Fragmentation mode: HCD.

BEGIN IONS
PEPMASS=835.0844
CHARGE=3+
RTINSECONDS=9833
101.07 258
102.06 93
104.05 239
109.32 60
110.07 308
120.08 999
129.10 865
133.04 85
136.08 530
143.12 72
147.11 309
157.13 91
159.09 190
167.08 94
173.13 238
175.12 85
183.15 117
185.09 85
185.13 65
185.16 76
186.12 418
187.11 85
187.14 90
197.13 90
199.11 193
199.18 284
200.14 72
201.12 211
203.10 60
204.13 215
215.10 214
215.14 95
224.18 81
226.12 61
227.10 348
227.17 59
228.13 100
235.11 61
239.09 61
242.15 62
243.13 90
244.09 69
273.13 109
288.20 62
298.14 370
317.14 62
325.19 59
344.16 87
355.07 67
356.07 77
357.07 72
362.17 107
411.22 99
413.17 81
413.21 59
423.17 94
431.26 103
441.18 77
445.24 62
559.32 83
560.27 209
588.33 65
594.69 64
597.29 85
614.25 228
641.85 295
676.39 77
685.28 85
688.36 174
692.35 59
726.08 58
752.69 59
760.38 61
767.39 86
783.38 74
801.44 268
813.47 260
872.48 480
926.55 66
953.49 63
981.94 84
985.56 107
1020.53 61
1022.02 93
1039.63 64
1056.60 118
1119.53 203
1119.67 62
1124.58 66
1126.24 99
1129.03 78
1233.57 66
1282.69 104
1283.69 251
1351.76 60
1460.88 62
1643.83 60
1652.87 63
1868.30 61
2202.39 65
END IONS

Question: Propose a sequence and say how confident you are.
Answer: SPRHPDVSMVDPEALAIEQNLGK (high)

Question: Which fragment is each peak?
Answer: Q immonium (101.07); E immonium (102.06); M immonium (104.05); H immonium (110.07); y_1-H2O+ (129.10); y_1+ (147.11); b_2-H2O+ (167.08); b_2+ (185.09); y_2-H2O+ (186.12); y_2-NH3+ (187.11); y_2+ (204.13); int(PEA) (298.14); int(PEAL) (411.22); int(DPEA) (413.17); int(QNLG) (413.21); y_4+ (431.26); y_5+ (559.32); y_12++ (641.85); y_6+ (688.36); y_7+ (801.44); y_8+ (872.48); y_9+ (985.56); y_10+ (1056.60); y_12+ (1282.69)

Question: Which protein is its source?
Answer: Microtubule-associated protein 1B (MAP1B, P46821), residues 2211 to 2233.